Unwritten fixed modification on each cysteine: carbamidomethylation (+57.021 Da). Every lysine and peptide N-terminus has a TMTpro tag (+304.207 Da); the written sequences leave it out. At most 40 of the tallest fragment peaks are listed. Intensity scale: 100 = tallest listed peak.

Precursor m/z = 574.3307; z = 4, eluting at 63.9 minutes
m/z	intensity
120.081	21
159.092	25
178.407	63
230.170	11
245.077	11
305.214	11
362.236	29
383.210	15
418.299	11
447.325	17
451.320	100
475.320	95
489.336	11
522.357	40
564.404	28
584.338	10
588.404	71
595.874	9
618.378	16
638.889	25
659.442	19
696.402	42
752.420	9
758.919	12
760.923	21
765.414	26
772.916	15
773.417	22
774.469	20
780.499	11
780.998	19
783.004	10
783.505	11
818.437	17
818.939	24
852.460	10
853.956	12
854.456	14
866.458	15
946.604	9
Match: GILADEDSSRPVWLK (secure, 99%)
PTMs: only the fixed ones | Formula: C91[13C]14H170N22[15N]4O30 | Calculated mass: 2293.2927 Da | Precursor error: +0.4 ppm | Share of listed intensity explained: 67% | Cleavages seen: 11 of 14 | Source protein: Fatty acid synthase (FASN, P49327) | Organism: Homo sapiens | Precursor neutral mass: 2293.294 Da | Residues whose order the peaks leave open: S8-R10, P11-V12
Matched peaks: 451.320: y1 | 475.320: b2 | 588.404: b3 | 696.402: y9(2+) | 362.236: b1 | 564.404: y2 | 638.889: y8(2+) | 159.092: W immonium | 818.939: y11(2+) isotope | 773.417: b12(2+) isotope | 760.923: y10(2+) | 774.469: b5 | 659.442: b4 | 447.325: a2 | 818.437: y11(2+) | 772.916: b12(2+) | 383.210: int PVW | 854.456: y12(2+) isotope | 853.956: y12(2+) | 245.077: int DE | 305.214: intact tag | 946.604: y5

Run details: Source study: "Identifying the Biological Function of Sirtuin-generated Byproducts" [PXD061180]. Derived from Homo sapiens. Experimental condition: strain: HCT116; material: cell lysate; extract: soluble fraction after 48-58 °C heat gradient; multiplexed treatments: water control, O-acetyl-ADP-ribose, ADP-ribose, nicotinamide, NAD, AMP (1 mM each). The proteins were cleaved with trypsin. Run on Orbitrap Fusion Lumos, fragmented with HCD.